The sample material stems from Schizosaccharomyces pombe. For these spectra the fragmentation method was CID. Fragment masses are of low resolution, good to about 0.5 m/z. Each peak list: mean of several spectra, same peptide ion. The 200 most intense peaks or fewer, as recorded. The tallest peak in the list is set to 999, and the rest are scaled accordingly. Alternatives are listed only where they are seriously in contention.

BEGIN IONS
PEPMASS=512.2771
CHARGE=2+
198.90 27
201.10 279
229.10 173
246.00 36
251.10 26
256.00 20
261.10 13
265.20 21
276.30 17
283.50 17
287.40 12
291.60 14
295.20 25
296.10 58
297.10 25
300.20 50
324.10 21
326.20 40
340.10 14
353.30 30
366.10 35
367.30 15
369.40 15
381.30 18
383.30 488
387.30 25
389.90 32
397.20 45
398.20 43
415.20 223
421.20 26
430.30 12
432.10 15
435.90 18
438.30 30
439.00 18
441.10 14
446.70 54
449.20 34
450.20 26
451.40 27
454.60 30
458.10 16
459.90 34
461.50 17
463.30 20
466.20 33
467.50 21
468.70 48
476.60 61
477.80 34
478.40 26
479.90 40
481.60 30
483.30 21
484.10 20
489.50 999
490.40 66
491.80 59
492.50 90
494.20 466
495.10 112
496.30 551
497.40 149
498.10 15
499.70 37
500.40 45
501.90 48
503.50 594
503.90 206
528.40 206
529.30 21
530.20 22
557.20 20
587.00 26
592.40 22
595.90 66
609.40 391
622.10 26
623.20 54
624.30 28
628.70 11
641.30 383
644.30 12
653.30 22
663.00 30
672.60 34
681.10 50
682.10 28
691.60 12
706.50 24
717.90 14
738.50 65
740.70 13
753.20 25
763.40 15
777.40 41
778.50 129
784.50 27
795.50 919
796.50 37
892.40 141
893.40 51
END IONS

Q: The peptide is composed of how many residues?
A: Peptide length = 9 residues.

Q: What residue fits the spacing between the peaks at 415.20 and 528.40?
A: The gap is 113.20, which matches leucine or isoleucine (L/I), residue mass 113.08.

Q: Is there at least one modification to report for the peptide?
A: The answer is no.

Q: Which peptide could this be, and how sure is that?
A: DLGELLHNL, probability 0.99

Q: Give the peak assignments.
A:
* 795.50 = y7
* 503.50 = p-H2O++
* 496.30 = y4
* 383.30 = y3
* 609.40 = y5
* 641.30 = b6
* 201.10 = a2
* 415.20 = b4
* 528.40 = b5
* 229.10 = b2
* 497.40 = y4 13C
* 892.40 = b8
* 778.50 = b7
* 738.50 = y6
* 893.40 = b8 13C
* 397.20 = b4-H2O
* 796.50 = y7 13C
* 592.40 = y5-NH3
* 529.30 = b5 13C

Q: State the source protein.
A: Trehalose-phosphatase (tps2, O14145), residues 841 to 849.

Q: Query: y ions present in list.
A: y3, y4, y5, y6 and y7.

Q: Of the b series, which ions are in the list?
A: b2, b4, b5, b6, b7 and b8.

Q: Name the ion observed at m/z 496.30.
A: m/z 496.30 is labelled y4, which refers to the last 4 residues (LHNL), charge 1+.